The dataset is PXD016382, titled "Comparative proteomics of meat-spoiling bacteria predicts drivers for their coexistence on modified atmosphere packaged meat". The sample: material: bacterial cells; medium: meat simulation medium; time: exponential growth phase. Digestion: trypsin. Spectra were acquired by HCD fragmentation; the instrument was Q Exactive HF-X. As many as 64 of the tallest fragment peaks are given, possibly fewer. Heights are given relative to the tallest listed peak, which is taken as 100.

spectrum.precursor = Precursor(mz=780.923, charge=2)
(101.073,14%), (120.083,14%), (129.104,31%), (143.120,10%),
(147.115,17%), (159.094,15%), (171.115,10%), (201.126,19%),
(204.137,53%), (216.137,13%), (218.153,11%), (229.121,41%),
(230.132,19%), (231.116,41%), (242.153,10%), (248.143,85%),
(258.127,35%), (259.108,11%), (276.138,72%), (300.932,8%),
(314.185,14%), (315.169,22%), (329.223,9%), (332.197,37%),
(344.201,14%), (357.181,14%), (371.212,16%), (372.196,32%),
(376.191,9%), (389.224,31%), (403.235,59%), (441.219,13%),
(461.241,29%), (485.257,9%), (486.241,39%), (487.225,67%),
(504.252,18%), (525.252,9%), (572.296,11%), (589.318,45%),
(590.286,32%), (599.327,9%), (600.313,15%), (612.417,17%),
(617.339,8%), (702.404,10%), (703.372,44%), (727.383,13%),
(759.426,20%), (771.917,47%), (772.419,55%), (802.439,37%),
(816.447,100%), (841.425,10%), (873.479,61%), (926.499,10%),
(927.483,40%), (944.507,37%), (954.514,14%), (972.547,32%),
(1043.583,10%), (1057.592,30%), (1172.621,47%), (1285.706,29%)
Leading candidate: QFIDLQGGLWAQGK
Posterior probability: 0.99
Monoisotopic mass: 1559.8096 Da | Matched intensity: 76% | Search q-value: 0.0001 | Precursor neutral mass: 1559.831 Da
Matched peaks:
(101.073,14%) "a1", (120.083,14%) "immonium F", (129.104,31%) "y1-H2O", (143.120,10%) "GL-CO internal",
(147.115,17%) "y1", (159.094,15%) "immonium W", (171.115,10%) "GL internal", (201.126,19%) "ID-CO internal",
(204.137,53%) "y2", (216.137,13%) "n/a", (218.153,11%) "n/a", (229.121,41%) "ID internal",
(230.132,19%) "n/a", (231.116,41%) "n/a", (242.153,10%) "LQ internal", (248.143,85%) "a2",
(258.127,35%) "b2-H2O", (259.108,11%) "b2-NH3", (276.138,72%) "b2", (300.932,8%) "n/a",
(314.185,14%) "y3-H2O", (315.169,22%) "y3-NH3", (329.223,9%) "n/a", (332.197,37%) "y3",
(344.201,14%) "n/a", (357.181,14%) "DLQ internal", (371.212,16%) "b3-H2O", (372.196,32%) "b3-NH3",
(376.191,9%) "FID internal", (389.224,31%) "b3", (403.235,59%) "y4", (441.219,13%) "n/a",
(461.241,29%) "n/a", (485.257,9%) "n/a", (486.241,39%) "b4-H2O", (487.225,67%) "b4-NH3",
(504.252,18%) "b4", (525.252,9%) "n/a", (572.296,11%) "y5-NH3", (589.318,45%) "y5",
(590.286,32%) "n/a", (599.327,9%) "b5-H2O", (600.313,15%) "b5-NH3", (612.417,17%) "n/a",
(617.339,8%) "b5", (702.404,10%) "y6", (703.372,44%) "n/a", (727.383,13%) "b6-H2O",
(759.426,20%) "y7", (771.917,47%) "p-H2O 2+", (772.419,55%) "p-H2O 2+ isotope", (802.439,37%) "n/a",
(816.447,100%) "y8", (841.425,10%) "b8-H2O", (873.479,61%) "n/a", (926.499,10%) "n/a",
(927.483,40%) "y9-NH3", (944.507,37%) "y9", (954.514,14%) "b9-H2O", (972.547,32%) "n/a",
(1043.583,10%) "n/a", (1057.592,30%) "y10", (1172.621,47%) "y11", (1285.706,29%) "y12"